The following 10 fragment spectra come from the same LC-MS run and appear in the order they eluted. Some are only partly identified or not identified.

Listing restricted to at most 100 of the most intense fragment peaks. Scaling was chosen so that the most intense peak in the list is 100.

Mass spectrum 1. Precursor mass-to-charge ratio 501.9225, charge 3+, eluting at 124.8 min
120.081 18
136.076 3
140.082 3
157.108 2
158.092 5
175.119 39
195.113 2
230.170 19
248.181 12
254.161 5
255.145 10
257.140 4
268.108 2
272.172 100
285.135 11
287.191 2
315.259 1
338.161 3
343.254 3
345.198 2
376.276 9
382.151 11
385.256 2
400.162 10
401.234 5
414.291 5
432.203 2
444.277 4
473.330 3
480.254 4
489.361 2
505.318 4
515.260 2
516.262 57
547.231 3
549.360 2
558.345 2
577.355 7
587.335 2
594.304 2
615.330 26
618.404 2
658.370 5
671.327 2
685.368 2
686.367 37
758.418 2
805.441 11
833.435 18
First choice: (tmt)-GNDVAFHFN(deam)PR, confident, 99%
Calculated mass: 1502.7469 Da
Taxon: Homo sapiens
Residues whose order the peaks leave open: H7-N9
Explained peaks: 175.119 (y1); 272.172 (y2); 671.327 (y5); 287.191 (b1); 401.234 (b2); 516.262 (b3); 615.330 (b4); 686.367 (b5); 833.435 (b6); 157.108 (y1-H2O); 158.092 (y1-NH3); 254.161 (y2-H2O); 255.145 (y2-NH3); 587.335 (a4); 658.370 (a5); 805.441 (a6); 257.140 (int FH-CO); 285.135 (int FH); 400.162 (int HFN(deam)); 432.203 (int FHF); 547.231 (int FHFN(deam)); 120.081 (Imm-F); 230.170 (whole tag)

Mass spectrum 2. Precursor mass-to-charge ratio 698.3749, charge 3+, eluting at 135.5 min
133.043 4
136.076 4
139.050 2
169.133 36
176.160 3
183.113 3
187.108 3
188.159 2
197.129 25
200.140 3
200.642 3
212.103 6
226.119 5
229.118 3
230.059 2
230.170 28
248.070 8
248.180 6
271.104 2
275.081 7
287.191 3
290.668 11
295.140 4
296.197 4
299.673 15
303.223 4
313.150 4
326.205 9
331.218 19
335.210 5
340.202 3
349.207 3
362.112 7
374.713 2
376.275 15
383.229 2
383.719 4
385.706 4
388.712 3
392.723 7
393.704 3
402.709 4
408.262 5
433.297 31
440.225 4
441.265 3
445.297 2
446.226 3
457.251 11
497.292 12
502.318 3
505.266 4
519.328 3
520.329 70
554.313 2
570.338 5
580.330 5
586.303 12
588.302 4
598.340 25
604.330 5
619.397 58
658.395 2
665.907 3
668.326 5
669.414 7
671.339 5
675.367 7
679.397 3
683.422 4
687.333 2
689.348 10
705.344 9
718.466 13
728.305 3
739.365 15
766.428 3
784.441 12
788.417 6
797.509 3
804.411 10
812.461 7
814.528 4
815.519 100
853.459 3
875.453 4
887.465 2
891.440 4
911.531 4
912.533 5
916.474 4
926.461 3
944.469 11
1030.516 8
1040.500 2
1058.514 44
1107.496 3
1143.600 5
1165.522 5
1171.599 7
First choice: (tmt)-TP(ox)C(cam)TVSC(cam)NIPVVSGK(tmt), tentative, 45%
Explained peaks: 376.275 (y1); 433.297 (y2); 520.329 (y3); 619.397 (y4); 718.466 (y5); 815.519 (y6); 408.262 (y6 2+); 588.302 (y14 3+); 331.218 (b1); 705.344 (b4); 804.411 (b5); 891.440 (b6); 1165.522 (b8); 502.318 (y3-H2O); 797.509 (y6-H2O); 687.333 (b4-H2O); 303.223 (a1); 296.197 (int PVV); 362.112 (int SC(cam)N); 383.229 (int PVVS); 133.043 (Imm-C(cam)); 230.170 (whole tag)

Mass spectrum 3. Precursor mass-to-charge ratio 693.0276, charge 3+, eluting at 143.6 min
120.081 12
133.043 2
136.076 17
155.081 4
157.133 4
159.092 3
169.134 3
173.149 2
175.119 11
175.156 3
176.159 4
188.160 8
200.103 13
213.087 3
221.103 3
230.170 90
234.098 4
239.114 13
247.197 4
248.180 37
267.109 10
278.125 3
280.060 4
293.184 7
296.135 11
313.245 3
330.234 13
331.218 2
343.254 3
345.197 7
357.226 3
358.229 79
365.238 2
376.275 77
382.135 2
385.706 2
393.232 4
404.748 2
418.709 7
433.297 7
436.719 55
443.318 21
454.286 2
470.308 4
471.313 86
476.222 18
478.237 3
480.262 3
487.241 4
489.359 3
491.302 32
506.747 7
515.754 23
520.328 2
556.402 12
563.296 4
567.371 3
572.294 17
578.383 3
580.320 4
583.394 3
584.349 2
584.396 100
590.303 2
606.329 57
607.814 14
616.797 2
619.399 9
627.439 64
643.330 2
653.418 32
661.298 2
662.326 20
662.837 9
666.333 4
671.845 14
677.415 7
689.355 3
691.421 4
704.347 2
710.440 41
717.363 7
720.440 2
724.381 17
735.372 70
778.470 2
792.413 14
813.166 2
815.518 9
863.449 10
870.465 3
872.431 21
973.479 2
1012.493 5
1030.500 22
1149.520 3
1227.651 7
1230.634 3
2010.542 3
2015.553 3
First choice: (tmt)-QLLC(triox)GAAIGTHEDDK(tmt), fairly confident, 90%
Calculated mass: 2076.0563 Da
Taxon: Homo sapiens
Residues whose order the peaks leave open: C4-G5
Explained peaks: 376.275 (y1); 491.302 (y2); 606.329 (y3); 735.372 (y4); 872.431 (y5); 436.719 (y5 2+); 973.479 (y6); 487.241 (y6 2+); 1030.500 (y7); 515.754 (y7 2+); 572.294 (y8 2+); 607.814 (y9 2+); 643.330 (y10 2+); 358.229 (b1); 471.313 (b2); 584.396 (b3); 792.413 (b5); 863.449 (b6); 717.363 (y4-H2O); 478.237 (y6-H2O 2+); 1012.493 (y7-H2O); 506.747 (y7-H2O 2+); 563.296 (y8-H2O 2+); 454.286 (b2-NH3); 567.371 (b3-NH3); 330.234 (a1); 443.318 (a2); 556.402 (a3); 200.103 (int GAA); 221.103 (int TH-H2O); 239.114 (int TH); 267.109 (int HE); 278.125 (int GTH-H2O); 280.060 (int C(triox)GA); 296.135 (int GTH); 382.135 (int HED); 230.170 (whole tag)

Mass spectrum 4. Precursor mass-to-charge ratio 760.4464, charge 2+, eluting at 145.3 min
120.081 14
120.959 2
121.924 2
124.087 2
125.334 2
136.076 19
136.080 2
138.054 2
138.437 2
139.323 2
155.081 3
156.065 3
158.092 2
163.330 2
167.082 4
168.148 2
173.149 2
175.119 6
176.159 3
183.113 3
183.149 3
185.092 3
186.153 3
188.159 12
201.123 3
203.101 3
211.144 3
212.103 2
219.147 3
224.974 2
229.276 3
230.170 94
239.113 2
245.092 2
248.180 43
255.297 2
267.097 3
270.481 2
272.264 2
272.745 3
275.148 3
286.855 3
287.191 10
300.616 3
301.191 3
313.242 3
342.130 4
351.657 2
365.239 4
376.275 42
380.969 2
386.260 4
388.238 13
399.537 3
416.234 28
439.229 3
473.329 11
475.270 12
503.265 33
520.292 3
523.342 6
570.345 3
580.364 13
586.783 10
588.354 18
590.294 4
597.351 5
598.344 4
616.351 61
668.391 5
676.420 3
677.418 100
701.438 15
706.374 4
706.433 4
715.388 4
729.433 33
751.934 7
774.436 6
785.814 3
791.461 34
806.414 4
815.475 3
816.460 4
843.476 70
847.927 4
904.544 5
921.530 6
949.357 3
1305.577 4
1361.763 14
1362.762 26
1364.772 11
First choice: (tmt)-GESLINPGFK(tmt), confident, 99%
Calculated mass: 1518.8812 Da
Taxon: Homo sapiens
Residues whose order the peaks leave open: none
Explained peaks: 376.275 (y1); 523.342 (y2); 580.364 (y3); 677.418 (y4); 791.461 (y5); 904.544 (y6); 287.191 (b1); 416.234 (b2); 503.265 (b3); 616.351 (b4); 729.433 (b5); 843.476 (b6); 774.436 (y5-NH3); 598.344 (b4-H2O); 388.238 (a2); 475.270 (a3); 588.354 (a4); 701.438 (a5); 751.934 (p-NH3 2+); 155.081 (int PG); 183.113 (int SL-H2O); 201.123 (int SL); 212.103 (int NP); 120.081 (Imm-F); 230.170 (whole tag)

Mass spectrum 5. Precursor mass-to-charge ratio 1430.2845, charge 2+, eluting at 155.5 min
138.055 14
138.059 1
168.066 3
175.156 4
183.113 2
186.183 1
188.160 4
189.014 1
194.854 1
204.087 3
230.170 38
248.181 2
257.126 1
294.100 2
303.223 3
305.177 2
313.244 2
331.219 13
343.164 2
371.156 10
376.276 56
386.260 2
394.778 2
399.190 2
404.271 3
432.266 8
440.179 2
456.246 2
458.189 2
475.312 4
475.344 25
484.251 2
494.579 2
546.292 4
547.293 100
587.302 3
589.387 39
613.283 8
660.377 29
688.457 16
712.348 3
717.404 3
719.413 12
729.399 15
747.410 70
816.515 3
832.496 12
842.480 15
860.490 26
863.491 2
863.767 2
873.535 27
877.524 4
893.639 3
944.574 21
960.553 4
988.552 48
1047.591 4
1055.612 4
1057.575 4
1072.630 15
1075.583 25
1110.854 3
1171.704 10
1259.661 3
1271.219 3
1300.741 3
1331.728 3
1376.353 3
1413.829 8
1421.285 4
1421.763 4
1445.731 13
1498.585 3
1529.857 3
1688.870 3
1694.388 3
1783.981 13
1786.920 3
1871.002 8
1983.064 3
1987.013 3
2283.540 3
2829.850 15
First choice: (tmt)-TTDLSIQSPSADLEVQAGQVNVK(tmt) at M+1, confident, 99%
Calculated mass: 2857.5439 Da
Taxon: Homo sapiens
Residues whose order the peaks leave open: P9-S10, A11-D12
Explained peaks: 376.276 (y1); 475.344 (y2); 589.387 (y3); 688.457 (y4); 816.515 (y5); 873.535 (y6); 944.574 (y7); 1072.630 (y8); 1171.704 (y9); 1300.741 (y10); 1413.829 (y11); 1783.981 (y15); 1871.002 (y16); 331.219 (b1); 432.266 (b2); 547.293 (b3); 660.377 (b4); 747.410 (b5); 860.490 (b6); 988.552 (b7); 1075.583 (b8); 1259.661 (b10); 1445.731 (b12); 1786.920 (b15); 1055.612 (y8-NH3); 729.399 (b5-H2O); 842.480 (b6-H2O); 1057.575 (b8-H2O); 303.223 (a1); 404.271 (a2); 719.413 (a5); 832.496 (a6); 960.553 (a7); 1047.591 (a8); 257.126 (int QAG); 343.164 (int SPSA); 371.156 (int PSAD); 613.283 (int PSADLE); 230.170 (whole tag)

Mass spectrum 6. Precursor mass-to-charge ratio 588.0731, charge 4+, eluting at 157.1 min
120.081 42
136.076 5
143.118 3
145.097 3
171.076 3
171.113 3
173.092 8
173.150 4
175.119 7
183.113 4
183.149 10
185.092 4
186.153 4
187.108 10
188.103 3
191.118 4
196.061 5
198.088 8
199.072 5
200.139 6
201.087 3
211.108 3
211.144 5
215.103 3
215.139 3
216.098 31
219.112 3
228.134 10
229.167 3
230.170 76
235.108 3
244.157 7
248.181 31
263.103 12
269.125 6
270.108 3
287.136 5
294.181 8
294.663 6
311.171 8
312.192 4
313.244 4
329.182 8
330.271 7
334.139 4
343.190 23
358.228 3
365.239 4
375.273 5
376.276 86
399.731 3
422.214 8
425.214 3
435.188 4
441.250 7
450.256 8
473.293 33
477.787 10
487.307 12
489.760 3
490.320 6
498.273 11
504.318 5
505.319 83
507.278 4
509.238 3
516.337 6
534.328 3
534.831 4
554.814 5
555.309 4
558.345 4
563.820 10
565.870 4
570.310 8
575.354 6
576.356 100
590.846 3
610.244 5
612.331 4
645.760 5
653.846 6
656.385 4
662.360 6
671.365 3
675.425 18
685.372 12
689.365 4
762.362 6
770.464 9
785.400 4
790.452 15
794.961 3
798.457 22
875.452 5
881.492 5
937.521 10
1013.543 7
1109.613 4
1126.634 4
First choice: K(tmt)DDPLTNLNTAFDVAEK(tmt), fairly confident, 85%; else (tmt)-KDDPLTNLNTAFDVAEK(tmt), doubtful, 10%
Calculated mass: 2348.2629 Da
Taxon: Homo sapiens
Residues whose order the peaks leave open: K1-D2
Explained peaks for the first candidate: 376.276 (y1); 505.319 (y2); 576.356 (y3); 675.425 (y4); 790.452 (y5); 937.521 (y6); 1109.613 (y8); 555.309 (y8 2+); 612.331 (y9 2+); 881.492 (y14 2+); 473.293 (b2); 294.663 (b3 2+); 685.372 (b4); 343.190 (b4 2+); 798.457 (b5); 399.731 (b5 2+); 450.256 (b6 2+); 1013.543 (b7); 507.278 (b7 2+); 1126.634 (b8); 563.820 (b8 2+); 671.365 (b10 2+); 487.307 (y2-H2O); 244.157 (y2-H2O 2+); 558.345 (y3-H2O); 570.310 (b3-H2O); 441.250 (b6-H2O 2+); 498.273 (b7-H2O 2+); 554.814 (b8-H2O 2+); 662.360 (b10-H2O 2+); 330.271 (a1); 770.464 (a5); 143.118 (int VA-CO); 145.097 (int TA-CO); 171.113 (int VA); 173.092 (int TA); 183.149 (int PL-CO); 187.108 (int DV-CO); 188.103 (int TN-CO); 191.118 (int AF-CO); 198.088 (int TN-H2O); 200.139 (int NL-CO); 201.087 (int AE); 211.144 (int PL); 215.103 (int DV); 215.139 (int LT); 216.098 (int TN); 219.112 (int AF); 228.134 (int NL); 235.108 (int FD-CO); 263.103 (int FD); 269.125 (int NTA-H2O); 287.136 (int NTA); 294.181 (int PLT-H2O); 311.171 (int LTN-H2O); 312.192 (int PLT); 329.182 (int LTN); 334.139 (int AFD); 435.188 (int TAFD); 120.081 (Imm-F); 230.170 (whole tag)

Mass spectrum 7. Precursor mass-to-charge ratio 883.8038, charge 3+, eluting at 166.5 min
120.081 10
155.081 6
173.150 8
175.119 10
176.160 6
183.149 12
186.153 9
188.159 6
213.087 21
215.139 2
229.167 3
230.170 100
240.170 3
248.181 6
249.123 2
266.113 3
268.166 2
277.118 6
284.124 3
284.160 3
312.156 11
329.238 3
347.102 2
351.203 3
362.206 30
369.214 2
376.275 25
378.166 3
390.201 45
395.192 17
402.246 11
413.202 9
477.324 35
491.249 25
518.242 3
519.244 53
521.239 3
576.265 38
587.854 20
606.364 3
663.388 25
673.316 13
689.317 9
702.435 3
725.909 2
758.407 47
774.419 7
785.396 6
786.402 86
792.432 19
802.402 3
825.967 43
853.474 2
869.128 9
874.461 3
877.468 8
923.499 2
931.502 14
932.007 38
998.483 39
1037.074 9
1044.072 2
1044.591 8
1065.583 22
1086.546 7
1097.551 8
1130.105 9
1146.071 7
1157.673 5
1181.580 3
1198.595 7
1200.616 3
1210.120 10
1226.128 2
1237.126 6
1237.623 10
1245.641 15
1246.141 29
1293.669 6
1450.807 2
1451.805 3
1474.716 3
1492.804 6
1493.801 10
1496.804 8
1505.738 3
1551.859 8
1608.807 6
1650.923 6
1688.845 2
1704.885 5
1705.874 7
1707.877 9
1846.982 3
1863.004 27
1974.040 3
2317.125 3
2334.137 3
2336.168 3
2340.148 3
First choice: (tmt)-C(cam)EGPIPDVTFELLREGETK(tmt) at M+1, confident, 99%
Calculated mass: 2647.3933 Da
Taxon: Homo sapiens
Residues whose order the peaks leave open: P6-D7, F10-E11, L12-R14
Explained peaks: 376.275 (y1); 477.324 (y2); 606.364 (y3); 663.388 (y4); 792.432 (y5); 587.854 (y8 2+); 1450.807 (y10); 725.909 (y10 2+); 1551.859 (y11); 1650.923 (y12); 825.967 (y12 2+); 1863.004 (y14); 932.007 (y14 2+); 1037.074 (y16 2+); 1065.583 (y17 2+); 1130.105 (y18 2+); 390.201 (b1); 519.244 (b2); 576.265 (b3); 673.316 (b4); 786.402 (b5); 998.483 (b7); 1097.551 (b8); 1198.595 (b9); 1474.716 (b11); 1086.546 (b17 2+); 774.419 (y5-H2O); 931.502 (y6-NH3); 1044.591 (y7-NH3); 1157.673 (y8-NH3); 923.499 (y14-NH3 2+); 362.206 (a1); 491.249 (a2); 758.407 (a5); 877.468 (p-H2O 3+); 155.081 (int GP); 213.087 (int PD); 249.123 (int TF); 266.113 (int EGP-H2O); 268.166 (int GPI); 277.118 (int FE); 284.124 (int EGP); 312.156 (int PDV); 378.166 (int TFE); 413.202 (int PDVT); 689.317 (int PDVTFE); 120.081 (Imm-F); 230.170 (whole tag); 1451.805 (y10 isotope)

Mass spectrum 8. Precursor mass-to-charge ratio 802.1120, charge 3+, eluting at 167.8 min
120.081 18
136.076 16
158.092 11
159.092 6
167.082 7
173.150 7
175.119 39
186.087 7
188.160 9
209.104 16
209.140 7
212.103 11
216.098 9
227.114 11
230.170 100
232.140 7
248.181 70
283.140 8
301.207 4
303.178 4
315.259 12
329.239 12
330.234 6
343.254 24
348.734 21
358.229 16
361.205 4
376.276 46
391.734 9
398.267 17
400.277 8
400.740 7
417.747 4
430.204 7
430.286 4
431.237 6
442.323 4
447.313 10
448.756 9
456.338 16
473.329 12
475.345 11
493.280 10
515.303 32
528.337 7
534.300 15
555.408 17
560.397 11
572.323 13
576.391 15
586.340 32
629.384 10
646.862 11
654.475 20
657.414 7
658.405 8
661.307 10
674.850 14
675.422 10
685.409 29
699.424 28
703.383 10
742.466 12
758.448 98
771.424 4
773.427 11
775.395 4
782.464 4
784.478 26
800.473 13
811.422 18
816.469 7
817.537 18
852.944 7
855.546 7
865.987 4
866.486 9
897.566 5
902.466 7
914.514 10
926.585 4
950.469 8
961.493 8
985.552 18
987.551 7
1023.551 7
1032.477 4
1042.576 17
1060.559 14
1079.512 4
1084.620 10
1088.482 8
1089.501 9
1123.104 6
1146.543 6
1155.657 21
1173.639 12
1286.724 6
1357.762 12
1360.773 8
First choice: (tmt)-QIGTLLAELREYNLEQQR at M+1, fairly confident, 90%
Calculated mass: 2402.3121 Da
Taxon: Homo sapiens
Residues whose order the peaks leave open: I2-G3, L9-R10, Y12-N13, L14-E15
Explained peaks: 175.119 (y1); 303.178 (y2); 431.237 (y3); 950.469 (y7); 1079.512 (y8); 674.850 (y10 2+); 1023.551 (y17 2+); 358.229 (b1); 528.337 (b3); 629.384 (b4); 742.466 (b5); 855.546 (b6); 926.585 (b7); 865.987 (b13 2+); 158.092 (y1-NH3); 1042.576 (b16-NH3 2+); 330.234 (a1); 136.076 (Imm-Y); 230.170 (whole tag); 866.486 (b13 2+ isotope)

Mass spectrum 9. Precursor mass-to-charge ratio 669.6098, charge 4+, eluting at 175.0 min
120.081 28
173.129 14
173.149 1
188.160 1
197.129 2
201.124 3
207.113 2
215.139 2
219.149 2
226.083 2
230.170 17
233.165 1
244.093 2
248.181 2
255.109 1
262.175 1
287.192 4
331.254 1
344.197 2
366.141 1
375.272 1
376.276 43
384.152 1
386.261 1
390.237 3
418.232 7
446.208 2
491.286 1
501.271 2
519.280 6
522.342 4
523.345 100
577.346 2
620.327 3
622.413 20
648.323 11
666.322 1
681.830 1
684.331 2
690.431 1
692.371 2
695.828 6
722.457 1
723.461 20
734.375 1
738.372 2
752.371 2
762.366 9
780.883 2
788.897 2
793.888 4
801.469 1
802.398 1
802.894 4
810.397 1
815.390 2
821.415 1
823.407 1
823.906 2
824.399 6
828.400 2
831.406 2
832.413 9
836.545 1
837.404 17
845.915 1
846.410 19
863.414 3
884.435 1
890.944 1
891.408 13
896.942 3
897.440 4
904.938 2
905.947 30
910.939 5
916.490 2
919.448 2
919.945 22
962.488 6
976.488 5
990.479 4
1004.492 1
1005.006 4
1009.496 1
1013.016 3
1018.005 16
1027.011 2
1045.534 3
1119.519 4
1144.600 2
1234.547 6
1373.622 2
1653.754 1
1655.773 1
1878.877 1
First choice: (tmt)-GMTENEVEDRLTSFITVFK(tmt) at M+1, confident, 99%
Calculated mass: 2673.4089 Da
Taxon: Homo sapiens
Residues whose order the peaks leave open: none
Explained peaks: 376.276 (y1); 523.345 (y2); 262.175 (y2 2+); 622.413 (y3); 723.461 (y4); 836.545 (y5); 287.192 (b1); 418.232 (b2); 519.280 (b3); 648.323 (b4); 762.366 (b5); 891.408 (b6); 990.479 (b7); 1119.519 (b8); 1234.547 (b9); 695.828 (b10 2+); 752.371 (b11 2+); 802.894 (b12 2+); 846.410 (b13 2+); 919.945 (b14 2+); 976.488 (b15 2+); 1027.011 (b16 2+); 577.346 (y8-H2O 2+); 501.271 (b3-H2O); 1373.622 (b10-NH3); 793.888 (b12-H2O 2+); 837.404 (b13-H2O 2+); 910.939 (b14-H2O 2+); 1018.005 (b16-H2O 2+); 390.237 (a2); 491.286 (a3); 620.327 (a4); 734.375 (a5); 863.414 (a6); 962.488 (a7); 173.129 (int TV-CO); 197.129 (int LT-H2O); 201.124 (int TV); 215.139 (int LT); 226.083 (int EN-H2O); 244.093 (int EN); 120.081 (Imm-F); 230.170 (whole tag)

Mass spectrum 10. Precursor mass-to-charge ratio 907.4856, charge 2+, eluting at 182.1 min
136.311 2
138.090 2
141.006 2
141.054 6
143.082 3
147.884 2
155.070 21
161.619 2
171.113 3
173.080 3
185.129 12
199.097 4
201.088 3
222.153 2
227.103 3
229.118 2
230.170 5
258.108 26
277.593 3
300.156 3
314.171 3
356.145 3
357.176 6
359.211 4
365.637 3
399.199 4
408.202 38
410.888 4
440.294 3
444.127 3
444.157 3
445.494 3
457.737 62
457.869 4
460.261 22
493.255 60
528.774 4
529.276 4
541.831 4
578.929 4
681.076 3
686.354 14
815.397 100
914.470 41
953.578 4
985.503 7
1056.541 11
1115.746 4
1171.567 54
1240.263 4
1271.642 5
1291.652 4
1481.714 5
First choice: (tmt)-ETPEEVAADVLAEVI, confident, 99%
Calculated mass: 1812.9560 Da
Taxon: Homo sapiens
Residues whose order the peaks leave open: P3-E4, V10-I15
Explained peaks: 359.211 (b1); 460.261 (b2); 686.354 (b4); 815.397 (b5); 914.470 (b6); 985.503 (b7); 1056.541 (b8); 1171.567 (b9); 143.082 (int AA); 171.113 (int VA); 185.129 (int LA); 201.088 (int AE); 227.103 (int PE); 229.118 (int EV); 258.108 (int AAD); 300.156 (int EVA); 314.171 (int LAE); 356.145 (int PEE); 357.176 (int VAAD); 230.170 (whole tag)

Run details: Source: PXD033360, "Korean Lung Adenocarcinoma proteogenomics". The sample material stems from Homo sapiens. Experimental condition: material: lung tissue; clinical group: never-smoker lung adenocarcinoma without EGFR or ALK alteration; extract: tryptic peptides, high-pH reversed-phase fraction, global proteome; fraction: 8. Protease: trypsin. Spectra were acquired by HCD fragmentation; the instrument was Q Exactive.